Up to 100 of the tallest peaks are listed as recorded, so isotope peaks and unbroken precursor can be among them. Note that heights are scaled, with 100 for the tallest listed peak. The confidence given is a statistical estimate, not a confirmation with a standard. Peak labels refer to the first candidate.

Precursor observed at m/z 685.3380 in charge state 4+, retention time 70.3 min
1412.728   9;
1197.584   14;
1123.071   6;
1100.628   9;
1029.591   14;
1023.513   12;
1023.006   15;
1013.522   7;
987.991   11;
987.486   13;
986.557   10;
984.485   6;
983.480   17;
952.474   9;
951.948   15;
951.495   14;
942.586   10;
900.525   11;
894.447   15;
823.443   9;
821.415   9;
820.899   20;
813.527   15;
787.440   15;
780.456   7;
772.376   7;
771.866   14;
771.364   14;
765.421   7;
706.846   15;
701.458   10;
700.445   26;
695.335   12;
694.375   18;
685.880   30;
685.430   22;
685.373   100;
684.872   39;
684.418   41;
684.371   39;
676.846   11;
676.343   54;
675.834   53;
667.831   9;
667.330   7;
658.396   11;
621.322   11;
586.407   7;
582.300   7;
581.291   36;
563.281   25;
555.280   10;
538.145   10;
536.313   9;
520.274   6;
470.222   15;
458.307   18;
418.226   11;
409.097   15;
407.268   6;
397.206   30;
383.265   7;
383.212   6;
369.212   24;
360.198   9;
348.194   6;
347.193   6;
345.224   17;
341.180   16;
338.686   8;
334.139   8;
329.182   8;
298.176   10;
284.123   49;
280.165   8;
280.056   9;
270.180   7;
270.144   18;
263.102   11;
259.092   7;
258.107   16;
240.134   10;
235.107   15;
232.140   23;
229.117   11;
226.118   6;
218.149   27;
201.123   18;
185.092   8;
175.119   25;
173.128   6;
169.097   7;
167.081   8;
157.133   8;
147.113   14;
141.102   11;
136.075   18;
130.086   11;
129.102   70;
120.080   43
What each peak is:
* 147.11 = y1 +K
* 218.15 = y2 +A
* 347.19 = y3 +E
* 418.23 = y4 +A
* 695.34 = y6 +NY
* 706.85 = y12^2+
* 771.36 = y13^2+ +E
* 820.90 = y14^2+ +V
* 951.95 = y16^2+ +DF
* 169.10 = b2 +PA
* 284.12 = b3 +D
* 397.21 = b4 +L
* 581.29 = b6 +PS
* 694.38 = b7 +L
* 765.42 = b8 +A
* 129.10 = y1-H2O
* 130.09 = y1-NH3
* 201.12 = y2-NH3
* 329.18 = y3-H2O
* 563.28 = b6-H2O
* 141.10 = a2
* 369.21 = a4
* 258.11 = int(AAD)
* 280.17 = int(LPS-H2O)
* 298.18 = int(LPS)
* 334.14 = int(ADF)
* 555.28 = int(PSLAAD)
* 120.08 = imm F
* 136.08 = imm Y
* 582.30 = b6 iso1
* 771.87 = y13^2+ iso1
Rank 1: PADLPSLAADFVESKDVC[Carbamidomethyl]KNYAEAK
How sure: high, 98%
Chemical formula: C120H188N30O41S; Precursor error: -1.5 ppm; Protein: Albumin (ALB, P02768); Order taken from the database: P1-A2, P5-S6, D10-F11, S14-K19, N20-Y21

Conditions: Sample source (organism): Homo sapiens. Sample conditions: clinical group: histologically normal; time: fetal; material: gut; extract: basic reversed-phase peptide fractionation; method: basic reversed-phase fractionation, LTQ Orbitrap Elite; fraction: 07. The method of fragmentation was HCD.